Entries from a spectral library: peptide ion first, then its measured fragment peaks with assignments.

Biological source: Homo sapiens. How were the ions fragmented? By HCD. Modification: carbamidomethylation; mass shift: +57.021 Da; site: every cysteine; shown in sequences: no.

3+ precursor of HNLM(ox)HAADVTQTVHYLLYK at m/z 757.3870
```text
(1265.698,33) = y10
(1164.654,24) = y9
(1036.586,42) = y8
(1010.022,14) = y17++
(1005.463,14) = b9
(980.992,29) = b17++
(935.540,26) = y7
(924.447,35) = b16++
(906.405,16)
(867.905,17) = b15++
(836.469,51) = y6
(786.375,24) = b14++
(751.714,32) = precursor-NH3+++
(736.054,54) = precursor-CH4SO+++
(711.702,19) = y18+++
(699.411,35) = y5
(668.310,15) = b12++
(659.305,33) = b12-H2O++
(633.351,14) = y10++
(579.272,14)
(553.758,17) = b10++
(544.753,31) = b10-H2O++
(536.346,16) = y4
(503.234,34) = b9++
(489.235,23)
(453.699,100) = b8++
(423.260,20) = y3
(421.699,26)
(418.738,14) = y6++
(365.193,14) = b3
(360.668,31) = b6++
(347.184,14) = b3-H2O
(325.149,33) = b5++
(310.177,55) = y2
(252.110,48) = b2
(147.113,38) = y1
(136.076,34) = imm Y
(130.087,21) = y1-NH3
(129.103,28) = y1-H2O
(110.072,83) = imm H
```
Probability correct: 0.99

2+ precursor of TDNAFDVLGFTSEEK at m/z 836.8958
```text
(1342.652,9) = y12
(1271.614,28) = y11
(1124.546,54) = y10
(1009.519,26) = y9
(910.453,63) = y8
(797.368,100) = y7
(740.347,22) = y6
(669.878,11)
(664.257,9) = b6
(593.278,48) = y5
(532.203,8) = b5-NH3
(504.208,26)
(492.230,35) = y4
(486.198,8)
(448.184,9) = int(DNAF)
(431.158,9)
(405.197,11) = y3
(402.162,47) = b4
(387.187,16) = y3-H2O
(385.135,8) = b4-NH3
(384.151,9) = b4-H2O
(374.167,10) = a4
(362.171,14) = int(FDV)
(357.141,10)
(334.140,10) = int(AFD)
(333.156,10) = int(NAF)
(331.125,63) = b3
(329.109,11)
(313.114,12) = b3-H2O
(301.114,11) = int(DNA)
(276.155,21) = y2
(258.145,16) = y2-H2O
(230.077,17) = int(DN)
(217.082,58) = b2
(189.087,19) = a2
(186.087,20) = int(NA)
(171.076,17)
(158.093,18) = int(NA-CO)
(147.113,8) = y1
(120.081,22) = imm F
```
Probability correct: 0.99

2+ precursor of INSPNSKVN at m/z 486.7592
```text
(859.422,30) = y8
(842.403,12) = y8-NH3
(745.380,56) = y7
(732.360,9)
(727.368,15) = y7-H2O
(709.367,10)
(658.351,90) = y6
(641.327,13) = y6-NH3
(614.343,7)
(613.331,18)
(595.318,8)
(561.300,19) = y5
(557.287,7)
(526.301,31) = int(PNSKV)
(514.261,16)
(447.254,18) = y4
(427.229,27) = int(PNSK)
(421.211,12) = y8-H2O++
(373.855,10)
(373.196,21) = y7++
(364.191,22) = y7-H2O++
(360.224,12) = y3
(330.862,7)
(329.679,61) = y6++
(321.164,8) = y6-NH3++
(315.166,19) = b3
(299.135,12) = int(NSP)
(257.925,7)
(240.930,12)
(228.134,100) = b2
(212.101,13) = int(PN)
(211.108,25) = b2-NH3
(202.082,27) = int(NS)
(200.139,20) = a2
(183.112,26)
(167.081,8)
(156.076,16)
(133.061,28) = y1
(129.102,41)
(110.071,20)
```
Probability correct: 0.99

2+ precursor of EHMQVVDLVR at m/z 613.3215
```text
(959.535,36) = y8
(828.495,34) = y7
(811.479,8)
(700.429,25) = y6
(601.367,29) = y5
(443.652,6)
(443.554,7)
(398.150,12) = b3
(387.272,46) = y3
(380.138,7) = b3-H2O
(368.397,6)
(357.069,10)
(284.147,5)
(274.187,6) = y2
(272.173,6)
(267.110,52) = b2
(249.099,100) = b2-H2O
(245.649,5)
(222.086,6)
(221.103,58)
(221.086,6)
(217.892,5)
(193.110,5)
(185.166,5)
(176.082,13)
(175.120,36) = y1
(173.129,6)
(173.053,4)
(166.061,4)
(145.417,4)
(141.103,4)
(136.076,30)
(130.087,8)
(129.103,25)
(127.051,5)
(122.729,3)
(120.082,31)
(110.078,3)
(110.072,51) = imm H
(110.066,4)
```
Probability correct: 0.99

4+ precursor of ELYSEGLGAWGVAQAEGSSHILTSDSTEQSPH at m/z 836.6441
```text
(1201.538,23) = y11
(1163.543,19) = b11
(1119.521,16) = y22++
(1091.517,9)
(1088.451,28) = y10
(1041.477,36) = y20++
(1006.459,14) = b20-H2O++
(1005.961,10) = y19++
(997.449,22) = y19-NH3++
(988.421,13)
(987.402,15) = y9
(941.930,25) = y18++
(920.437,14) = b9
(906.410,22) = y17++
(902.426,10) = b9-H2O
(900.371,11) = y8
(897.404,10) = y17-H2O++
(842.386,11) = y16++ M+1
(841.885,9) = y16++
(838.369,80)
(829.361,11)
(785.250,47)
(784.265,100)
(755.237,56)
(698.314,11) = y6
(685.402,19)
(597.264,12) = y5
(535.472,9)
(532.270,15)
(468.224,11) = y4
(340.163,17) = y3
(253.130,44) = y2
(243.135,21) = b2
(235.119,20) = y2-H2O
(215.140,26) = a2
(200.103,16) = int(AQ)
(159.092,32) = imm W
(156.077,21) = y1
(136.076,28) = imm Y
(130.066,12)
```
Probability correct: 0.99